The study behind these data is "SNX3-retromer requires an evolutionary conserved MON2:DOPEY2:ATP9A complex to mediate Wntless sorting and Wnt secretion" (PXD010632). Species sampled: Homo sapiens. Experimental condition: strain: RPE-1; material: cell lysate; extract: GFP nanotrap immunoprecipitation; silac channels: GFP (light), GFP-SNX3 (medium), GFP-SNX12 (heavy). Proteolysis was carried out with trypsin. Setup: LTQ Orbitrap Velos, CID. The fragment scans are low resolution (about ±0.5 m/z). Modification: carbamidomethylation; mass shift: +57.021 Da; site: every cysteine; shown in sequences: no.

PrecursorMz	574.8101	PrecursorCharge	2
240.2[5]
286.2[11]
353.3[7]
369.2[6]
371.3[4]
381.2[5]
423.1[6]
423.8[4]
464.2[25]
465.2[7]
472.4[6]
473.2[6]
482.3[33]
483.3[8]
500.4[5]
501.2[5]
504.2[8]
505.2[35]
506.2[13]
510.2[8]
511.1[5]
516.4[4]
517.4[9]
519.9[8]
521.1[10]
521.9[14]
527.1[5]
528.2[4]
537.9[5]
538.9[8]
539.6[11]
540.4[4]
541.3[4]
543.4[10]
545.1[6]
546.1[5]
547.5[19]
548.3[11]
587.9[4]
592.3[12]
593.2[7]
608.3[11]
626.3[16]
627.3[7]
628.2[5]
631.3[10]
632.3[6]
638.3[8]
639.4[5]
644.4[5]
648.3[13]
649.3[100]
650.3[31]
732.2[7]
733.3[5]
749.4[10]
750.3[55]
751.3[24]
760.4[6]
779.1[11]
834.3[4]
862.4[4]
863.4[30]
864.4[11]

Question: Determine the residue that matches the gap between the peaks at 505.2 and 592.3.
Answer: A residue mass of 87.0, that of serine (S), matches the observed gap of 87.1.

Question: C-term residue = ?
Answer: K, that is, lysine.

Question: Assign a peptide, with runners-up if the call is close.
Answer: EGVLTGSPEQK(+4.03) (prob. 0.99)

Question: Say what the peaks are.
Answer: 505.2: y4, 592.3: y5, 649.3: y6, 750.3: y7, 863.4: y8, 510.2: y10²⁺, 286.2: b3, 644.4: b7, 631.3: y6-H2O, 381.2: b4-H2O, 626.3: b7-H2O, 482.3: b5-H2O or y9²⁺, 506.2: y4 isotope, 627.3: b7-H2O isotope, 650.3: y6 isotope, 751.3: y7 isotope, 864.4: y8 isotope

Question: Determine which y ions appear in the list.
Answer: y4, y5, y6, y7, y8 and y10.

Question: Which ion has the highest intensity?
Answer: The peak at m/z 649.3 is assigned to y6, which represents the last 6 residues (GSPEQK), charge 1+.

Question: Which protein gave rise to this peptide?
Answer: Stalled ribosome sensor GCN1 (GCN1, Q92616), residues 2270 to 2280.